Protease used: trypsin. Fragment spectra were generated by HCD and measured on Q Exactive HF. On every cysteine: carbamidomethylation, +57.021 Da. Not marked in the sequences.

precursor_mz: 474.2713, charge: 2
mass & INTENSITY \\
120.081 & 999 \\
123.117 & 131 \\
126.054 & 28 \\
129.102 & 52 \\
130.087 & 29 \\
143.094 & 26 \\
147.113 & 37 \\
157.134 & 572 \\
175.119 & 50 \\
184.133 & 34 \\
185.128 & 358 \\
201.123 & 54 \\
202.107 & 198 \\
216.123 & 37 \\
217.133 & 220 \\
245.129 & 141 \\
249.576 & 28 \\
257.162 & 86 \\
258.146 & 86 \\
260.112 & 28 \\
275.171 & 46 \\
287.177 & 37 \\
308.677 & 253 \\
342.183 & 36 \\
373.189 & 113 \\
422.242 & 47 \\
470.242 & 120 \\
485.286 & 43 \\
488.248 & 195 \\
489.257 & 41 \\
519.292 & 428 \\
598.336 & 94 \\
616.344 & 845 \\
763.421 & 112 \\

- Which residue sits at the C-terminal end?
  K = lysine.

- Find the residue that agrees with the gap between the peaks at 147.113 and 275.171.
  The separation is 128.058, consistent with glutamine (Q) at residue mass 128.059.

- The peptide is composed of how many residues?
  Peptide length = 8 residues.

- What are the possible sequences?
  ALFPPFQK (prob. 99%)

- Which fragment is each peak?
  120.081 F immonium
129.102 y1-H2O
130.087 y1-NH3
147.113 y1
157.134 a2
185.128 b2
217.133 int. FP-CO
245.129 int. FP
257.162 y2-H2O
258.146 y2-NH3
275.171 y2
308.677 y5++
342.183 int. FPP
373.189 int. PFQ
422.242 y3
470.242 int. PPFQ
519.292 y4
616.344 y5

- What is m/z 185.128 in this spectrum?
  m/z 185.128 = b2; the first 2 residues (AL), charge 1+.

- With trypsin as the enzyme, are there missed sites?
  The peptide contains none.

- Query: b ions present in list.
  b2.

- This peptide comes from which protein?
  Protochlorophyllide reductase B, chloroplastic (PORB, P21218), residues 325 to 332.